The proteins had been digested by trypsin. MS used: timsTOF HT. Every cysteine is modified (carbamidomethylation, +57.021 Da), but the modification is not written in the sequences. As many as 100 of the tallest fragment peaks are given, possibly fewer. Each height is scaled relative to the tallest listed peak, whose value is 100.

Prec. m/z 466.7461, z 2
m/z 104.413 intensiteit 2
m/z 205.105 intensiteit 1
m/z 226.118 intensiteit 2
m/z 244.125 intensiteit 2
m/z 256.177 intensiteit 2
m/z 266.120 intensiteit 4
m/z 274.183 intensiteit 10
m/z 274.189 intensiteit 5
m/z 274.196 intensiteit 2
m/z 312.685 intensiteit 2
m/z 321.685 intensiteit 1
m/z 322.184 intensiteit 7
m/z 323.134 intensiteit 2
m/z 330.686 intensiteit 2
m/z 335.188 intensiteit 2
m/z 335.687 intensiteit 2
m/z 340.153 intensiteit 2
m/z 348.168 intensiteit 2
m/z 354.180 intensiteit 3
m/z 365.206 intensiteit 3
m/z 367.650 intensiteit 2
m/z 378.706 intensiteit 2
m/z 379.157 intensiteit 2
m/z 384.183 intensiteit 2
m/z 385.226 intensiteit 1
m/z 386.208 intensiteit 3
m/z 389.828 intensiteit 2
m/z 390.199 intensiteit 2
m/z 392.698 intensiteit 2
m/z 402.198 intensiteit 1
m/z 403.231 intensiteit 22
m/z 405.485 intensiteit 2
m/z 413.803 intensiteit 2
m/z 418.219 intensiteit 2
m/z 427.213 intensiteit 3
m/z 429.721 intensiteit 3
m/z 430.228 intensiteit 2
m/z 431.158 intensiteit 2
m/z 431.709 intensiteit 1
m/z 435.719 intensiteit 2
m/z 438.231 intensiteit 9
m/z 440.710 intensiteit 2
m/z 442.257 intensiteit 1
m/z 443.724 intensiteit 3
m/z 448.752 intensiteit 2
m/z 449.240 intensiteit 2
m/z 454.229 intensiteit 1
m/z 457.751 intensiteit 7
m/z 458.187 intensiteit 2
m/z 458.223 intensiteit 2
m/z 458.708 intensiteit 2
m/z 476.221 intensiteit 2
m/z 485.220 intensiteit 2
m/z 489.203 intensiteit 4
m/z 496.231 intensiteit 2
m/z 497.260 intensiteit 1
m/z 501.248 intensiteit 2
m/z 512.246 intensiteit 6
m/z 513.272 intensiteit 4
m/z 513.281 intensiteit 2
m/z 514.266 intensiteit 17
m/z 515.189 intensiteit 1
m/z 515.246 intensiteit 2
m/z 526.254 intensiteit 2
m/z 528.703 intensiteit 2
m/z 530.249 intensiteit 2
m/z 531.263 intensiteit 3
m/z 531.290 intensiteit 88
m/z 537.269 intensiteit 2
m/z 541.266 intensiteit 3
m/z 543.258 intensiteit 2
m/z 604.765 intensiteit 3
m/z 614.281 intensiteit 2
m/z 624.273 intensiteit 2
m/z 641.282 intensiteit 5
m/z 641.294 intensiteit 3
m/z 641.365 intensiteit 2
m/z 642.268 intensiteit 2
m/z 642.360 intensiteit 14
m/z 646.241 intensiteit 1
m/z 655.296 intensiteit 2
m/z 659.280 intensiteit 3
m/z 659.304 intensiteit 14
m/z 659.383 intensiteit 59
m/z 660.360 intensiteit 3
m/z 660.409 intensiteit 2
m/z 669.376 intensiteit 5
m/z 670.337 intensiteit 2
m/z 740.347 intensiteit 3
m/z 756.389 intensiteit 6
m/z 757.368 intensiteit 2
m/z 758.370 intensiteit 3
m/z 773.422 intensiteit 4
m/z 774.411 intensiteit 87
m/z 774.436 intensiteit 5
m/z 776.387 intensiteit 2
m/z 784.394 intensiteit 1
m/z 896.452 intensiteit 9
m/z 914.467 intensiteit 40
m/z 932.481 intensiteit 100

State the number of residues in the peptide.
Peptide length = 8 residues.

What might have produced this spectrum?
GTN[+0.9840]KQEVR
Match probability: 99%

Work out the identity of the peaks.
y2-18 (256.177); y2 (274.189); y5-17^2+ (321.685); y6-18^2+ (378.706); b4-18 (384.183); y3-18 (385.226); y3-17 (386.208); b4 (402.198); y3 (403.231); y7-17^2+ (429.721); y7^2+ (438.231); b5-18 (512.246); y4-18 (513.281); y4-17 (514.266); y4 (531.290); b6-18 (641.294); y5-18 (641.365); b6-17 (642.268); y5-17 (642.360); b6 (659.304); y5 (659.383); b7-18 (740.347); y6-18 (756.389); b7 (758.370); y6 (774.411); prec (932.481)

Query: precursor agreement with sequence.
The computed m/z is 466.7434; the error is therefore +5.7 ppm.

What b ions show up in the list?
b4, b6 and b7.

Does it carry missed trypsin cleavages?
1: after K4.